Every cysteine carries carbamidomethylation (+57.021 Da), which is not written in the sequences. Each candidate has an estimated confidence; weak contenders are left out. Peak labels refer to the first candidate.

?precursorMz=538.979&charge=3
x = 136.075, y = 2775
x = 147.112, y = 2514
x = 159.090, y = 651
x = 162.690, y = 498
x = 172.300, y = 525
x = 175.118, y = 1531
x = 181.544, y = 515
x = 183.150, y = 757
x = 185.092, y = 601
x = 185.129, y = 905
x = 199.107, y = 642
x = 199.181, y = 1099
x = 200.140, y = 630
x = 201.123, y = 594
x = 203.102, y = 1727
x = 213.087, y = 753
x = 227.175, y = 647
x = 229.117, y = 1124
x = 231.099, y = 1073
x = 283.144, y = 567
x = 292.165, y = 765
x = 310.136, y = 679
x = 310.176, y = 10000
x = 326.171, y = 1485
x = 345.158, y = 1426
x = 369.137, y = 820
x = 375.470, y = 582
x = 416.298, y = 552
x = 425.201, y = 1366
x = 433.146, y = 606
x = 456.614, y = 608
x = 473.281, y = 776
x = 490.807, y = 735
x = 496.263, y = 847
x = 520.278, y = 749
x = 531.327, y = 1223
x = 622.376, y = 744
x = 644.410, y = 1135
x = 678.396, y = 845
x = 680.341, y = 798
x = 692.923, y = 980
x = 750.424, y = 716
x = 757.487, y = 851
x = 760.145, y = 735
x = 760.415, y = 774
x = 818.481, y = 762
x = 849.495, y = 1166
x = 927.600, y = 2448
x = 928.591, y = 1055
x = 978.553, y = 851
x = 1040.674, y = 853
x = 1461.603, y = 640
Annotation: 175.118 is y1, 200.140 is y3-NH3^2, 203.102 is a2, 213.087 is b2-H2O, 231.099 is b2, 345.158 is internal-CAL, 416.298 is y3, 531.327 is y4, 644.410 is y5, 692.923 is y12^2, 757.487 is y6, 927.600 is y8, 1040.674 is y9
Peptide matches: {"TECALLGLLLDLKR": "confident"}
Modified residues: only the fixed ones; Elemental formula: C71H127N19O21S; Explained intensity: 26%; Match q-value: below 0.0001; Protein match: Plasma membrane calcium-transporting ATPase 1 (ATP2B1, P20020); Protein positions: 545-558; Taxon: Homo sapiens; Measured neutral mass: 1613.915 Da; Residues whose order the peaks leave open: T1-E2, C3-L5, G7-L8, L12-K13

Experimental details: The sample was taken from Homo sapiens. Experimental condition: material: retinal pigment epithelium, organelle-enriched fraction; clinical group: no AMD (Minnesota Grading System stage 1). Proteins were subjected to digestion with trypsin. The experiment used Orbitrap Fusion Lumos as its mass spectrometer.